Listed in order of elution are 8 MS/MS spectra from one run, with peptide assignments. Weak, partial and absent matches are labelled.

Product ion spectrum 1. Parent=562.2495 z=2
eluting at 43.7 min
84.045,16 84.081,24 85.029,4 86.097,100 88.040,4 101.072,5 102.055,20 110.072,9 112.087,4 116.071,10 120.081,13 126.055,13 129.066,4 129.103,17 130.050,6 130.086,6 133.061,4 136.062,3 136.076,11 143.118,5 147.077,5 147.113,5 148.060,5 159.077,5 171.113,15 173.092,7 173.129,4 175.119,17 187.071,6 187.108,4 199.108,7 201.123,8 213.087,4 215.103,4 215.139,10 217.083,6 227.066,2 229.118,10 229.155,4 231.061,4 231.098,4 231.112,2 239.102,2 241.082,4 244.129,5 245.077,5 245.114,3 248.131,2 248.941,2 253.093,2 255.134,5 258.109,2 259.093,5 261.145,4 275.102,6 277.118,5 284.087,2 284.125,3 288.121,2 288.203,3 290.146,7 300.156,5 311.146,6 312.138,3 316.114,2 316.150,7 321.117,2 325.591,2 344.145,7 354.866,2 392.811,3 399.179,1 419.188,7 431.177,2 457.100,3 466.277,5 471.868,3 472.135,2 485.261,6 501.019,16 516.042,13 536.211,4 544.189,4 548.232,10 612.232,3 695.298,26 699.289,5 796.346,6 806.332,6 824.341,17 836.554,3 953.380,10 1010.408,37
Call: IGEEFEEDR (50%) / LGEEFEEDR (50%)
Mass alone cannot separate the I and L versions.
Ions assigned (top candidate):
mz,ion
86.10,immonium L/I
1010.41,y8
695.30,y5
102.06,immonium E
824.34,y6
175.12,y1
84.05,immonium E-H2O
171.11,b2
120.08,immonium F
548.23,y4
953.38,y7
419.19,y3
290.15,y2
806.33,y6-H2O
300.16,b3
143.12,a2
112.09,immonium R-NH3
88.04,immonium D
316.11,GEE internal

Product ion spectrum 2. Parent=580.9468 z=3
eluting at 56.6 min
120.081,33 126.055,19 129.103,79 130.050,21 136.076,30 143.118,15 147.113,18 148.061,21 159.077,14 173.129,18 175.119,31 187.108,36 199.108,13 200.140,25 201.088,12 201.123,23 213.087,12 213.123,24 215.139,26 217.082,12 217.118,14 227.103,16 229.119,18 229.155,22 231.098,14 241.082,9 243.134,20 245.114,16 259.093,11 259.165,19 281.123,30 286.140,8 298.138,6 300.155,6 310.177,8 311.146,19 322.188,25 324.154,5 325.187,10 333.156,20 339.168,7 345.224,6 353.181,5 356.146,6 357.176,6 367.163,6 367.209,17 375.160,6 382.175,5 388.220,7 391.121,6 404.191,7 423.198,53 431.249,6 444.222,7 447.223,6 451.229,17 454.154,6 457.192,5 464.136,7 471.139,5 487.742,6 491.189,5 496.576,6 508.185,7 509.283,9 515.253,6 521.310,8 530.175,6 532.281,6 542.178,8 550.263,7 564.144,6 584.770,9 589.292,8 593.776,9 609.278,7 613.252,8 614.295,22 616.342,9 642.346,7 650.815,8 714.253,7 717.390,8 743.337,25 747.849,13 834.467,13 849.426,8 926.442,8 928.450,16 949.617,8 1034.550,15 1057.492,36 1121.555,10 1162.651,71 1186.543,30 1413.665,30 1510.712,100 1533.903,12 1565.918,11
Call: GTAPNLEEGKEYEFR at M+1 (99%)
Bond coverage: 11 of 14
Ions assigned:
mz,ion
1510.71,y12
423.20,b5-H2O
1057.49,y8
120.08,immonium F
175.12,y1
1186.54,y9
136.08,immonium Y
1413.67,y11
322.19,y2
743.34,y5
614.30,y4
451.23,y3
928.45,y7
159.08,b2
325.19,PNL internal
584.77,y9-H2O^2+
593.78,y9^2+
339.17,NLE-H2O internal
357.18,NLE internal

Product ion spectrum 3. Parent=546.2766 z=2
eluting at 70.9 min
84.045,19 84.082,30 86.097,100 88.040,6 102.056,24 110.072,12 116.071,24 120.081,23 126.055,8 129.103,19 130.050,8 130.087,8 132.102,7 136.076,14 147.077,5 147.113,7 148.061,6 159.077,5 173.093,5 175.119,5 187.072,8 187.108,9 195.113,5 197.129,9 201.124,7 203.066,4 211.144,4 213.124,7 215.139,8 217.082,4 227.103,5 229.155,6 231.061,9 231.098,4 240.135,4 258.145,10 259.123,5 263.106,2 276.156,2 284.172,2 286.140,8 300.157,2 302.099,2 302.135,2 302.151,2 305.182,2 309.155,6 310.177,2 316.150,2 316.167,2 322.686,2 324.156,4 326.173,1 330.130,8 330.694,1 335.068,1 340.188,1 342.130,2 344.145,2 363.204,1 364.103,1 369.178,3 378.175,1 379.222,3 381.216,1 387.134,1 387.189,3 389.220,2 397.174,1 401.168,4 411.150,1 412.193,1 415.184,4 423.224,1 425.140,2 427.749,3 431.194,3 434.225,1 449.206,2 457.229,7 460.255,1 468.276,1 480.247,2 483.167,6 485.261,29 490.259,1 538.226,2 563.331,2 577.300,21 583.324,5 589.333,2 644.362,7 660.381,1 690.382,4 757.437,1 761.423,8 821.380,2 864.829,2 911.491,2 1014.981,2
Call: DDVALPGFEK at M+1 (99%)
Bond coverage: 8 of 9
Ions assigned:
mz,ion
86.10,immonium L/I
84.08,immonium K-NH3
102.06,immonium E
120.08,immonium F
577.30,y5
84.05,immonium E-H2O
129.10,y1-H2O
258.15,y2-H2O
231.06,b2
130.09,y1-NH3
286.14,DVA internal
330.13,b3
761.42,y7
147.11,y1
88.04,a1
401.17,b4
203.07,a2
690.38,y6
431.19,PGFE internal
480.25,y4
276.16,y2
302.15,PGF internal
302.14,a3
381.22,y7^2+
423.22,y3

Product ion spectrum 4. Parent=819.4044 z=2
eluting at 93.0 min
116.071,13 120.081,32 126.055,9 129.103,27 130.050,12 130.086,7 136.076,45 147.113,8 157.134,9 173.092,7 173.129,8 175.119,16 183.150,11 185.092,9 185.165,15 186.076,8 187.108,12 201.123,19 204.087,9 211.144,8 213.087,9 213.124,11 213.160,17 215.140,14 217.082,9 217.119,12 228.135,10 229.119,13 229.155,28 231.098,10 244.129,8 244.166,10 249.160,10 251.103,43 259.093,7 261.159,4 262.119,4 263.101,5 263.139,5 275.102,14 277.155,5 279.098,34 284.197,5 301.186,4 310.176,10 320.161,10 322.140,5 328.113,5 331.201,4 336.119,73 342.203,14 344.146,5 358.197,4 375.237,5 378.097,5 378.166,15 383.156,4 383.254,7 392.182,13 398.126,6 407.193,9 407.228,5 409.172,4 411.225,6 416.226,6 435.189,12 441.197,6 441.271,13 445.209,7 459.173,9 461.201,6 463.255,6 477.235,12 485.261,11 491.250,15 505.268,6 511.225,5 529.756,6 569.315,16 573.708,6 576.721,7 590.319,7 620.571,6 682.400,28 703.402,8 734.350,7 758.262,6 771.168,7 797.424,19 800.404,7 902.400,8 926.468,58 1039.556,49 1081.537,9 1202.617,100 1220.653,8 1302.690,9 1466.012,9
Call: DYGVYLEDLGHSLR at M+1 (99%)
Bond coverage: 10 of 13
Ions assigned:
mz,ion
1202.62,y10
336.12,b3
926.47,y8
1039.56,y9
136.08,immonium Y
251.10,a2
279.10,b2
682.40,y6
797.42,y7
175.12,y1
569.32,y5
435.19,b4
320.16,YGV internal
407.19,a4
505.27,VYLE internal
375.24,y3

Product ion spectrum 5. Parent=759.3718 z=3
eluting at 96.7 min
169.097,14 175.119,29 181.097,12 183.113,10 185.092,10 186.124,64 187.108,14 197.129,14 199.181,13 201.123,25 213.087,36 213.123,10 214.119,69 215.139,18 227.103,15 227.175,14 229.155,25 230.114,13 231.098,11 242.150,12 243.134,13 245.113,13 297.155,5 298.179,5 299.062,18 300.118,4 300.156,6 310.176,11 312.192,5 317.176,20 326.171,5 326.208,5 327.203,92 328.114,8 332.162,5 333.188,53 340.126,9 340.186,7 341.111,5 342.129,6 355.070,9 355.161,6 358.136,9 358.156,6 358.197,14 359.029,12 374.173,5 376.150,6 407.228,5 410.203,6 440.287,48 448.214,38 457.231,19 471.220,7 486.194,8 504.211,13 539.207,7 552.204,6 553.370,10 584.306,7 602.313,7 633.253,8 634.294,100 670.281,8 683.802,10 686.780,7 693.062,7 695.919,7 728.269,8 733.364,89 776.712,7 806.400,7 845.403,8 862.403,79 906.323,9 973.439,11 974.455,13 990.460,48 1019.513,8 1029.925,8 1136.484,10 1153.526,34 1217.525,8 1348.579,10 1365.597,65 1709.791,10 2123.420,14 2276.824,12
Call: NVIIIQNDPDYQEVWDSAR at M+1 (98%)
Bond coverage: 13 of 18
Ions assigned:
mz,ion
634.29,y5
327.20,b3
733.36,y6
862.40,y7
214.12,b2
1365.60,y11
186.12,a2
333.19,y3
440.29,b4
990.46,y8
448.21,y4
213.09,DP internal
1153.53,y9
175.12,y1
227.18,II internal
199.18,II-CO internal
504.21,PDYQ internal
242.15,IQ internal
973.44,y8-NH3
310.18,b3-NH3
553.37,b5
1348.58,y11-NH3
185.09,DP-CO internal
358.14,QND internal
328.11,DPD internal
633.25,PDYQE internal
471.22,IQND internal
376.15,PDY internal

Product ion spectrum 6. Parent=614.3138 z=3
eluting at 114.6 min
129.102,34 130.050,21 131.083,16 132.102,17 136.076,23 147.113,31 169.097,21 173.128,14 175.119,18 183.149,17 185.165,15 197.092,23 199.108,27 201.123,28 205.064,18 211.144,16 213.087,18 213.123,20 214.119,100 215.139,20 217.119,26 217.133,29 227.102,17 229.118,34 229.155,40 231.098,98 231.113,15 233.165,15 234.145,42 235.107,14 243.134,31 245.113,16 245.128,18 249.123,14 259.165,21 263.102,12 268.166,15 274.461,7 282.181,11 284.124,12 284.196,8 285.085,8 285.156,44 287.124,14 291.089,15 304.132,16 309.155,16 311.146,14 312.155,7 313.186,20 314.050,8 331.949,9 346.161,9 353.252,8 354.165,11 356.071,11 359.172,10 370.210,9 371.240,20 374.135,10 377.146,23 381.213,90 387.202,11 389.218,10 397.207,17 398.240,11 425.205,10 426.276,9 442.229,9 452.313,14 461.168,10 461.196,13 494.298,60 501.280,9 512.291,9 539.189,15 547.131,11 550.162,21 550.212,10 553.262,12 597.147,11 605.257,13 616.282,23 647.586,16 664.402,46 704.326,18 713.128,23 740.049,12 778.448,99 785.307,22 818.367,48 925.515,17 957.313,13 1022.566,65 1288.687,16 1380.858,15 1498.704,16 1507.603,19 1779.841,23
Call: VNVEFDNPFNGIIFSK at M+1 (99%)
Bond coverage: 12 of 15
Ions assigned:
mz,ion
214.12,b2
778.45,y7
381.21,y3
1022.57,y9
494.30,y4
818.37,b7
664.40,y6
285.16,NGI internal
234.15,y2
129.10,y1-H2O
147.11,y1
217.12,y2-NH3
197.09,b2-NH3
377.15,FDN internal
313.19,b3
704.33,b6
925.52,y8
398.24,NGII internal
425.21,b4-NH3
359.17,NPF internal
442.23,b4
284.20,GII internal

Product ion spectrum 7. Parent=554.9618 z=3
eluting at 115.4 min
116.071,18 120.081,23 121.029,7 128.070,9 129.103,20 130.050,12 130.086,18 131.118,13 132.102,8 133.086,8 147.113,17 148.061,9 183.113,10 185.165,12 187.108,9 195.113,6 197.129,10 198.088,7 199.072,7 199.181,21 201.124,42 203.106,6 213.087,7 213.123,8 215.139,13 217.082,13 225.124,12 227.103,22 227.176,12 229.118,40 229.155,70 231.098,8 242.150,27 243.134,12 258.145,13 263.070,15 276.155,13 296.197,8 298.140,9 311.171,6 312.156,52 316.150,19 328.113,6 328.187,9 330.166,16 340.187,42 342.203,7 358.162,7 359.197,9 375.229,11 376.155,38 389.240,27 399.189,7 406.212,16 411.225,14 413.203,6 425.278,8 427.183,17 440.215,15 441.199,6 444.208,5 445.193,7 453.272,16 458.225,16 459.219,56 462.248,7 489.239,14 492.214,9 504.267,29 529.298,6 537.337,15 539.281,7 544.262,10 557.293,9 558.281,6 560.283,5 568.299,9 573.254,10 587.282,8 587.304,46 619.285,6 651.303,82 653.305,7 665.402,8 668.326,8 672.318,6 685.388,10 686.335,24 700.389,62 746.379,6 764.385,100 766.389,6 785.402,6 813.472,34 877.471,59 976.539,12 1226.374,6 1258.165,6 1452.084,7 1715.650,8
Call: LQSEVEVLIM[Oxidation]DLEK at M+1 (99%)
Bond coverage: 11 of 13
Ions assigned:
mz,ion
764.39,y6
651.30,y5
700.39,y6-CH4SO
877.47,y7
312.16,b3-NH3
587.30,y5-CH4SO
376.16,IM[Oxidation]D internal
813.47,y7-CH4SO
504.27,y4
242.15,b2
389.24,y3
686.34,b6
129.10,y1-H2O
316.15,SEV internal
130.09,y1-NH3
147.11,y1
458.23,b4
440.22,b4-H2O
489.24,LIM[Oxidation]D internal
258.15,y2-H2O
276.16,y2
976.54,y8
225.12,b2-NH3
328.19,VEV internal
298.14,SEV-H2O internal
557.29,b5
668.33,b6-H2O
342.20,EVL internal
358.16,EVE internal
539.28,b5-H2O
445.19,SEVE internal
766.39,y13-NH3^2+
746.38,y6-H2O
529.30,a5
311.17,b3-H2O
441.20,b4-NH3
785.40,b7
444.21,QSEV internal

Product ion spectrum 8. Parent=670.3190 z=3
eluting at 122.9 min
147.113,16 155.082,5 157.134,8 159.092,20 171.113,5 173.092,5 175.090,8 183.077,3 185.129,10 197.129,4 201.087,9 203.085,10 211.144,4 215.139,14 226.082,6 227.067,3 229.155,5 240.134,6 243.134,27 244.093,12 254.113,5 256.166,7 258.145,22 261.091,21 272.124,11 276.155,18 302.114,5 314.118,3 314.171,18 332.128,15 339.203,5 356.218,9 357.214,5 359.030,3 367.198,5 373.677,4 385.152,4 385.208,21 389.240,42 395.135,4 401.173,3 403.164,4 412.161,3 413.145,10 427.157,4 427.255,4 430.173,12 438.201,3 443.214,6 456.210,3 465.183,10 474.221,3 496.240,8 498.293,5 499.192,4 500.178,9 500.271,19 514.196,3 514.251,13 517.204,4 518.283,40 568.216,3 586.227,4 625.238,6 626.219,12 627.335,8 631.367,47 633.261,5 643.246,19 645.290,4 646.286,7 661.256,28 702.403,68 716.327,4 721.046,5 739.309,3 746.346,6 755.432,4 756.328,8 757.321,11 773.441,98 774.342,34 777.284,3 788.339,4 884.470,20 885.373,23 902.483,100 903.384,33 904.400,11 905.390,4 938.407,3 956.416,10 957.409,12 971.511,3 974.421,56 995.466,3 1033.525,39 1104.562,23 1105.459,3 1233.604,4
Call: QDWSSGLEAMEAALELEK at M+2 (99%)
Bond coverage: 15 of 17
Ions assigned:
mz,ion
902.48,y8
773.44,y7
702.40,y6
974.42,b9
631.37,y5
389.24,y3
518.28,y4
1033.53,y9
774.34,b7
903.38,b8
661.26,b6
243.13,LE internal
885.37,b8-H2O
1104.56,y10
258.15,y2-H2O
261.09,ME internal
385.21,EAAL internal
159.09,immonium W
884.47,y8-H2O
500.27,y4-H2O
643.25,b6-H2O
314.17,LEA internal
276.16,y2
147.11,y1
332.13,EAM internal
215.14,LE-CO internal
244.09,b2
430.17,b3
272.12,EAA internal
757.32,b7-NH3
203.09,AM internal
956.42,b9-H2O
185.13,AL internal
413.15,b3-NH3
356.22,LEL internal
201.09,EA internal
500.18,b4-NH3
175.09,AM-CO internal
157.13,AL-CO internal
756.33,b7-H2O
256.17,AAL internal
226.08,b2-H2O
746.35,a7
302.11,DW internal
171.11,GL internal
633.26,a6
173.09,EA-CO internal
254.11,EAA-H2O internal
586.23,b5-H2O
1233.60,y11
403.16,AMEA internal
517.20,b4
499.19,b4-H2O
427.26,ALEL internal
755.43,y7-H2O
183.08,EA-H2O internal
1105.46,b10
227.07,b2-NH3
314.12,EAM-H2O internal
412.16,b3-H2O

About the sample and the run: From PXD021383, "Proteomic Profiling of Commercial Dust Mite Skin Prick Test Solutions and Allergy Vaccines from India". Sample details: extract: tryptic digest. Proteins were proteolysed with trypsin. Run on Q Exactive.